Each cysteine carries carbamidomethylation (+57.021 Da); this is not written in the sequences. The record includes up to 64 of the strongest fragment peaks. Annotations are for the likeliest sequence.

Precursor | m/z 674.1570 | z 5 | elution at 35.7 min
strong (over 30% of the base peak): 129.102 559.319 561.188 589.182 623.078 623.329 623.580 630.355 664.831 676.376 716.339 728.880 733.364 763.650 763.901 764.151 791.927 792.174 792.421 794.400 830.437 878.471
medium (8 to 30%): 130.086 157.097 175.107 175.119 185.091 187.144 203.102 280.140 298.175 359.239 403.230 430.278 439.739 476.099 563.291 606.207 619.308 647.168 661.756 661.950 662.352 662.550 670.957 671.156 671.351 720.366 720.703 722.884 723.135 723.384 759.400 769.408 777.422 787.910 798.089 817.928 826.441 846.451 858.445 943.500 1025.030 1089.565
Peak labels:
  175.107 a_2
  175.119 y_1
  185.091 b_2-H2O
  203.102 b_2
  298.175 b_3-H2O
  403.230 y_3
  439.739 b_7++
  563.291 int. YKRD
  619.308 y_5
  664.831 y_11++
  720.366 y_12-NH3++
  728.880 y_12++
  794.400 y_13++
  798.089 y_20+++
  817.928 b_14-NH3++
  826.441 b_14++
  830.437 y_21+++
  858.445 y_14++
  878.471 b_7
  943.500 y_16++
  1025.030 y_17++
Best hit: TTIYKRDPSKQYGLKMKTSRAFFSEVER 0.90
Mods: none | Molecular formula: C150H240N42O44S | Precursor error: -2.0 ppm | Share of listed intensity explained: 28% | Protein: Proliferation-associated protein 2G4 (PA2G4, Q9UQ80) | Taxon: Homo sapiens | Observed mass: 3365.749 Da | Order not shown by the fragments: I3-D7, S9-Q11, G13-L14, T18-F23, S24-E25, V26-E27

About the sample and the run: organism=Homo sapiens. Proteolysis: trypsin. The method of fragmentation was HCD.